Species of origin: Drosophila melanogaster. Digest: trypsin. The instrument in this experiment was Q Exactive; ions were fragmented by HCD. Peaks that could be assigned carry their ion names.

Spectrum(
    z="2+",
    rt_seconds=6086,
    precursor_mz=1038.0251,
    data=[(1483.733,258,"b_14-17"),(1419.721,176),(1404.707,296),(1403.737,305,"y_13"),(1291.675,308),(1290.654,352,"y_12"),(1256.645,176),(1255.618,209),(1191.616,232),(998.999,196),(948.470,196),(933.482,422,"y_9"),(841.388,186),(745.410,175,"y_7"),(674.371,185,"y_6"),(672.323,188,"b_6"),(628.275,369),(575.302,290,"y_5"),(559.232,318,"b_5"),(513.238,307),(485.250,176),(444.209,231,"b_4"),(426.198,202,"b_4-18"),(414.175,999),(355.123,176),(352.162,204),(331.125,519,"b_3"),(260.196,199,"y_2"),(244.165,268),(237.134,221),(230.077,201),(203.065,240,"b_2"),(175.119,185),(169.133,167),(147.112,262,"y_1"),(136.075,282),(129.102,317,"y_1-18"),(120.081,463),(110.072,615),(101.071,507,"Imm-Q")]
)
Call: SDQLDILDEISTAVEGELK (firm, 99%)
Formula: C88H147N21O36
Theoretical neutral mass: 2074.0318 Da
Error: +1.9 ppm
Cleavages seen: 12 of 18
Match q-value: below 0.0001
Protein: Guanine nucleotide-binding protein-like 1 (Ns4, Q9VIJ9)
Taxon: Drosophila melanogaster
Observed mass: 2074.036 Da
Residues whose order the peaks leave open: S1-D2, D8-I10, S11-T12, E15-E17